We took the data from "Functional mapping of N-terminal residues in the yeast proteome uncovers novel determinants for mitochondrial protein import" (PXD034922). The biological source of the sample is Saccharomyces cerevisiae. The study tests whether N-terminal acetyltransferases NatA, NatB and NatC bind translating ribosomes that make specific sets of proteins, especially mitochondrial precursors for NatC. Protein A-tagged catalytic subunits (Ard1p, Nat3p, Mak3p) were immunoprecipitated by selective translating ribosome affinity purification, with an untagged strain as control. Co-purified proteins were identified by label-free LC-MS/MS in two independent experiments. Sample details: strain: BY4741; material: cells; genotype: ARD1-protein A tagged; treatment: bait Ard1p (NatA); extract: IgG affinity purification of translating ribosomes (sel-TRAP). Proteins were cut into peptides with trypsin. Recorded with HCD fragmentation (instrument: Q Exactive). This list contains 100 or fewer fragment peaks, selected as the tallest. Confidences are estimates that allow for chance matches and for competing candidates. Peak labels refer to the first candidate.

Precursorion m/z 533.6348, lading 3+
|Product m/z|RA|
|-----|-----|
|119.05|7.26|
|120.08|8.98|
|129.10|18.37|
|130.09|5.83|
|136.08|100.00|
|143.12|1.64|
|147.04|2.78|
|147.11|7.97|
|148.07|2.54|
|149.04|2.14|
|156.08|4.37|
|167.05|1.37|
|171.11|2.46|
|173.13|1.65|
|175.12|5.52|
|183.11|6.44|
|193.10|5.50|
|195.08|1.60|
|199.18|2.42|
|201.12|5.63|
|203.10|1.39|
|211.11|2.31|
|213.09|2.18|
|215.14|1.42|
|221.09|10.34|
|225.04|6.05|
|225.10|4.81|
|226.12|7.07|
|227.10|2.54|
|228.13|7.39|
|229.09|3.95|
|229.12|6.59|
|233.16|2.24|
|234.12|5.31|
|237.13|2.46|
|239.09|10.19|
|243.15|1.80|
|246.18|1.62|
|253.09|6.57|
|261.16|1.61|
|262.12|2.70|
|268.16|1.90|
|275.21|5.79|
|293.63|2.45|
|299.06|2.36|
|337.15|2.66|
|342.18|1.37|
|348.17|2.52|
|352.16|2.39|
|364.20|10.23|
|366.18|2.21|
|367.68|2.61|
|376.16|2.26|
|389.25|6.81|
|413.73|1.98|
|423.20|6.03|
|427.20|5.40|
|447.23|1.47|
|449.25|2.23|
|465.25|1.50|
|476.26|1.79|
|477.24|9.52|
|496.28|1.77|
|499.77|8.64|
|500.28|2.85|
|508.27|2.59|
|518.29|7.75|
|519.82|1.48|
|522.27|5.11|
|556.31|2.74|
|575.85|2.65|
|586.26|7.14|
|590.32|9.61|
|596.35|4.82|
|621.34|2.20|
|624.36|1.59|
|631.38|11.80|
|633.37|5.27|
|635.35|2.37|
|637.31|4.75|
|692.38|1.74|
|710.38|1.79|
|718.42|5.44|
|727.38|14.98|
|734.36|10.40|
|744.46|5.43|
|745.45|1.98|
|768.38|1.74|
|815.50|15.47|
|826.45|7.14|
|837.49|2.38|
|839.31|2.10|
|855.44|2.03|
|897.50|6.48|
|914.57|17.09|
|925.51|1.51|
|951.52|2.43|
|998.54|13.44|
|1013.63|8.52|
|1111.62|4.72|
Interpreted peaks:
- 147.11: y1
- 275.21: y2
- 389.25: y3
- 518.29: y4
- 631.38: y5
- 744.46: y6
- 815.50: y7
- 914.57: y8
- 1013.63: y9
- 575.85: y10^2
- 633.37: y11^2
- 718.42: y13^2
- 221.09: b2
- 586.26: b5
- 293.63: b5^2
- 855.44: b8
- 129.10: y1-H2O
- 130.09: y1-NH3
- 500.28: y4-H2O
- 624.36: y11-H2O^2
- 476.26: b9-NH3^2
- 193.10: a2
- 143.12: internal-GL-CO
- 171.11: internal-GL
- 201.12: internal-LN(deam)-CO
- 225.10: internal-N(deam)H-CO
- 229.12: internal-LN(deam)
- 237.13: internal-HV
- 243.15: internal-NK
- 253.09: internal-N(deam)H
- 352.16: internal-N(deam)HV
- 366.18: internal-LN(deam)H
- 423.20: internal-GLN(deam)H
- 465.25: internal-LN(deam)HV
- 136.08: Y immonium
Peptide: YGLN(deam)HVVALIENKK
Certainty: 98%
Mods: deamidation on N4 | Theoretical neutral mass: 1597.8828 Da | Explained intensity: 53% | Protein's organism: Saccharomyces cerevisiae | Measured neutral mass: 1597.883 Da